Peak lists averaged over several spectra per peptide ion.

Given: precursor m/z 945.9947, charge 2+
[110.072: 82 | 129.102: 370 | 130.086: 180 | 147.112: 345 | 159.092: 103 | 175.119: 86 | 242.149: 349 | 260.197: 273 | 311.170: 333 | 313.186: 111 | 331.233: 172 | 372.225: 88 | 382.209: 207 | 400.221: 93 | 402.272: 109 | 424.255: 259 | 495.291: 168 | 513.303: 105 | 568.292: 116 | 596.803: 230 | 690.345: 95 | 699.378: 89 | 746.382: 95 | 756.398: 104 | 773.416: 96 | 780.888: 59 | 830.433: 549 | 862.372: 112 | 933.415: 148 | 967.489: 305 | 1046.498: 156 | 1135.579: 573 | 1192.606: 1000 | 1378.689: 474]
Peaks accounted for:
147.112	y1
260.197	y2
331.233	y3
402.272	y4
773.416	y8
830.433	y9
967.489	y10
1135.579	y12
568.292	y12++
1192.606	y13
596.803	y13++
1378.689	y14
746.382	y15++
242.149	b3
313.186	b4
400.221	b5
513.303	b6
699.378	b7
756.398	b8
780.888	b17++
129.102	y1-H2O
130.086	y1-NH3
382.209	b5-H2O
495.291	b6-H2O
372.225	a5
110.072	imm(H)
159.092	imm(W)
Rank 1: AGIASLWGPAHGGANEAALK
Confidence: very strong
Chemical formula: C84H131N25O25 | Calculated monoisotopic mass: 1889.9748 Da | Explained intensity: 84% | Protein match: Citrate synthase (gltA, P0ABH7) | Order taken from the database: A1-I3, P9-A10, G13-E16

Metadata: Source species: Escherichia coli. Fragmented using HCD.